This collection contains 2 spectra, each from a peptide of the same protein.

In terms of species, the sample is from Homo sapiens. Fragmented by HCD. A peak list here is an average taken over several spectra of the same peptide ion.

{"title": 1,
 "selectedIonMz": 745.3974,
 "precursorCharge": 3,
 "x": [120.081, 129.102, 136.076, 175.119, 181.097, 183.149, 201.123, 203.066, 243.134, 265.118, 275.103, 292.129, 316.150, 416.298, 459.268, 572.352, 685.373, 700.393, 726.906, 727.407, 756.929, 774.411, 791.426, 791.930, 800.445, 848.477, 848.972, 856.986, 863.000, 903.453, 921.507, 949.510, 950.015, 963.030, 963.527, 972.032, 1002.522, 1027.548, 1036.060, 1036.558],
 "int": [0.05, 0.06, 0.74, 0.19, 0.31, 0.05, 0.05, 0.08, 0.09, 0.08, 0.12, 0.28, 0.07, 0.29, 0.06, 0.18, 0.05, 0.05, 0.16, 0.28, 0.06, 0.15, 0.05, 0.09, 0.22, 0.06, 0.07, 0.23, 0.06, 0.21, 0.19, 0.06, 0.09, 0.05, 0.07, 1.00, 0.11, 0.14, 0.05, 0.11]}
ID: YQTELSLRQLVESDINGLR
Conf.: firm, 99%
Close rivals: none close
Labelled peaks:
136.076  imm(Y)
175.119  y1
201.123  internal LS
203.066  internal SD
243.134  internal EL
275.103  b2-NH3
292.129  b2
316.150  internal VES
459.268  y4
572.352  y5
700.393  y12++
756.929  y13++
774.411  y7
791.930  y14-NH3++
800.445  y14++
848.477  y15-NH3++
848.972  y15-NH3++ isotope
856.986  y15++
903.453  y8
921.507  y16++
963.030  y17-H2O++
963.527  y17-NH3++
972.032  y17++
1002.522  y9
1027.548  y18-NH3++
1036.060  y18++
1036.558  y18++ isotope

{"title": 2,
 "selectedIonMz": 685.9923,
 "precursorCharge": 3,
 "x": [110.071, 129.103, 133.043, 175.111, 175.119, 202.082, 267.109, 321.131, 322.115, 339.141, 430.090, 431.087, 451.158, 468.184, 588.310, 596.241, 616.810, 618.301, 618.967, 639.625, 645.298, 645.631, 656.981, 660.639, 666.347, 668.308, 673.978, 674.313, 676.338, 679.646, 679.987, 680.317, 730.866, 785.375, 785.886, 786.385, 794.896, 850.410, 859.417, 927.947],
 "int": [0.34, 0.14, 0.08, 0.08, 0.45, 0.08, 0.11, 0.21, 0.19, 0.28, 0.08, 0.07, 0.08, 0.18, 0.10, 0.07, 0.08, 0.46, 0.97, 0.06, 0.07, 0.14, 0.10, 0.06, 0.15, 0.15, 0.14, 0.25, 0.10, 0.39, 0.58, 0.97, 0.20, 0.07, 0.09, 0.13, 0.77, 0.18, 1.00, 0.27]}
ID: SNHEQEVNTLRC[+57.0215]QLGDR
Conf.: firm, 99%
Close rivals: none close
Labelled peaks:
110.071  imm(H)
133.043  imm(C(cam))
175.119  y1
202.082  b2
267.109  internal HE
321.131  b3-H2O
322.115  b3-NH3
339.141  b3
451.158  b4-NH3
468.184  b4
588.310  y5
596.241  b5
616.810  y10++
618.967  y15+++
656.981  y16+++
666.347  y11++
679.987  prec-H2O+++
680.317  prec-NH3+++
730.866  y12++
785.886  y13-H2O++
786.385  y13-NH3++
794.896  y13++
850.410  y14-H2O++
859.417  y14++
927.947  y15++

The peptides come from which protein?
Keratin, type I cuticular Ha1 (KRT31, Q15323).

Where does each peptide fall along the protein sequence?
YQTELSLRQLVESDINGLR (145-163), SNHEQEVNTLRCQLGDR (192-208).

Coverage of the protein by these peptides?
36 of 416 residues, which is 9%.